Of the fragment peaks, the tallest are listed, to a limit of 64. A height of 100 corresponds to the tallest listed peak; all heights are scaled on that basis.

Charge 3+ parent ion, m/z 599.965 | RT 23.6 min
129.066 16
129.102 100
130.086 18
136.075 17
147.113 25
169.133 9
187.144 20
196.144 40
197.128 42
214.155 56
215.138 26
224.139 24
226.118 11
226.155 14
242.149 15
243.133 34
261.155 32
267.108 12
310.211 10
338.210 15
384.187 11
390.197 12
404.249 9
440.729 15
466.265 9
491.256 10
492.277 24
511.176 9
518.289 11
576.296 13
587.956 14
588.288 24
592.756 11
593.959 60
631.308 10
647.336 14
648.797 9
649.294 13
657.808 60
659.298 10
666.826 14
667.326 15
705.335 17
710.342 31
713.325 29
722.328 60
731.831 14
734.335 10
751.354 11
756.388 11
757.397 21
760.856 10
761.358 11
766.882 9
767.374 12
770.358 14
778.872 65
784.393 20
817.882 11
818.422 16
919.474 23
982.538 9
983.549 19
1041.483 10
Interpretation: QIIEIC[Carbamidomethyl]QEHEKENK
Probability correct: 0.99
Next best: -
Modified residues: carbamidomethylation on C6; Molecular formula: C75H124N22O27S; Share of listed intensity explained: 62%; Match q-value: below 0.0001; Protein match: RNA helicase (100121811, A0A7M7GAH5); Residues: 334-347; Organism: Nasonia vitripennis
Fragment annotation: y1-18 129.102 | y1-17 130.086 | y1 147.113 | a2 214.155 | internal IE-28 215.138 | b2-18 224.139 | b2 242.149 | internal IE 243.133 | y2 261.155 | internal EH 267.108 | b3-17 338.210 | y6-17^2+ 384.187 | y3 390.197 | b4-18 466.265 | y4 518.289 | y9-17^2+ 592.756 | precursor-18^3+ 593.959 | y5 647.336 | y10-18^2+ 648.797 | y10-17^2+ 649.294 | y10^2+ 657.808 | y11-18^2+ 713.325 | y11^2+ 722.328 | b6 757.397 | b12-17^2+ 760.856 | b12-17^2+ isotope 761.358 | y6-17 767.374 | y12-17^2+ 770.358 | y12^2+ 778.872 | y6 784.393 | b13-17^2+ 817.882 | y8 1041.483

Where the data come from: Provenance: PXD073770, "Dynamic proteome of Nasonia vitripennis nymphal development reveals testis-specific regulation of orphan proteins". This one is from Nasonia vitripennis. Protease for the digest: trypsin. The peptides were measured on Q Exactive HF.